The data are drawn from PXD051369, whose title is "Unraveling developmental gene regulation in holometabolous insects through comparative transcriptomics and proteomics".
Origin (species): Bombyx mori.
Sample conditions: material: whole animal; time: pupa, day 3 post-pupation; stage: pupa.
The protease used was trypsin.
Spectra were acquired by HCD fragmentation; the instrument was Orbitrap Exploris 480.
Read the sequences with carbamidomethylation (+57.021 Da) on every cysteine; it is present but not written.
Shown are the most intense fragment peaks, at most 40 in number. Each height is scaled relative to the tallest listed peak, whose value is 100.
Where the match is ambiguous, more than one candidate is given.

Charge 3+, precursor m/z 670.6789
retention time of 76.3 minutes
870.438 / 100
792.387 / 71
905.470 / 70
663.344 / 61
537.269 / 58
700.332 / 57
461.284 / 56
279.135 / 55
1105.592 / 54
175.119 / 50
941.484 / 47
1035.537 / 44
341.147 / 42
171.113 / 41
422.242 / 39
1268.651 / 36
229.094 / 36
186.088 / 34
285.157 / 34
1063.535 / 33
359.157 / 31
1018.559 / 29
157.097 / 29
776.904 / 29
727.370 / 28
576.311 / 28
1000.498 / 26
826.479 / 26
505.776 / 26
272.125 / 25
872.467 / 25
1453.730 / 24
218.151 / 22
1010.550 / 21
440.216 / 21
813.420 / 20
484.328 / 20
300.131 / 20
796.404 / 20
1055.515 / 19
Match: VGDSVVGQYSLLESDGTKR [0.99]
Molecular formula: C85H140N24O32
Theoretical neutral mass: 2009.0065 Da
Bonds covered: 14 of 18
Protein: Putative cuticle protein (BmorCPR63, C0H6Q5)
Protein positions: 47-65
Species: Bombyx mori
Neutral mass: 2009.015 Da
Residues whose order the peaks leave open: V1-G2, G7-Q8, G16-K18
What each peak is: y1 = 175.12, y4 = 461.28, y5 = 576.31, y6 = 663.34, y7 = 792.39, y8 = 905.47, y9 = 1018.56, y10 = 1105.59, y11 = 1268.65, y13 = 1453.73, y13^2 = 727.37, y14^2 = 776.90, b2 = 157.10, b3 = 272.13, b4 = 359.16, b4-H2O = 341.15, b5-H2O = 440.22, internal GQ = 186.09, internal VGQ = 285.16